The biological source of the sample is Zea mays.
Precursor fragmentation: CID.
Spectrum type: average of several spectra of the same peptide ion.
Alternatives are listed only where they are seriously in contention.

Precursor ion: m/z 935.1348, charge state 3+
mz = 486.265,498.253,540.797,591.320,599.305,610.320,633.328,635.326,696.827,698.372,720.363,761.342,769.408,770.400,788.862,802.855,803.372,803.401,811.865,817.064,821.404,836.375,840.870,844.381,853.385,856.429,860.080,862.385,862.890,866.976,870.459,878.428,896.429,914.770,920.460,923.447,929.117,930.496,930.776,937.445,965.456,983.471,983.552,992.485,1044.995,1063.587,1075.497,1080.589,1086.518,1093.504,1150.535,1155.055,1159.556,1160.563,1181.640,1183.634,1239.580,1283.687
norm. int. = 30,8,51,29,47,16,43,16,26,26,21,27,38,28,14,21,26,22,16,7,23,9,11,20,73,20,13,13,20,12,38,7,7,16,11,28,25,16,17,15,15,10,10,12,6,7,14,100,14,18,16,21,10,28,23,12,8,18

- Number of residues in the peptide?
  Its length is 28 residues.

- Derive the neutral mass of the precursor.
  2802.383 Da, obtained as 3 × (m/z − 1.00728).

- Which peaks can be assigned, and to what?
  b5 at 486.265, y4 at 498.253, y10++ at 540.797, y11++ at 591.320, y5 at 599.305, b6 at 633.328, y6 at 698.372, b7 at 720.363, y7 at 769.408, y14++ at 770.400, b8-H2O at 803.401, b8 at 821.404, y25+++ at 860.080, y8 at 870.459, b9 at 878.428, p-H2O+++ at 929.117, b10 at 965.456, y20-NH3++ at 983.471, y9 at 983.552, b11-H2O at 1075.497, y10 at 1080.589, b11 at 1093.504, b12 at 1150.535, y23++ at 1159.556, y11 at 1181.640

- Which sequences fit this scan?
  PAGLFFSTGSQGGGQETTPLTAVTQLTH
Confidence: 99%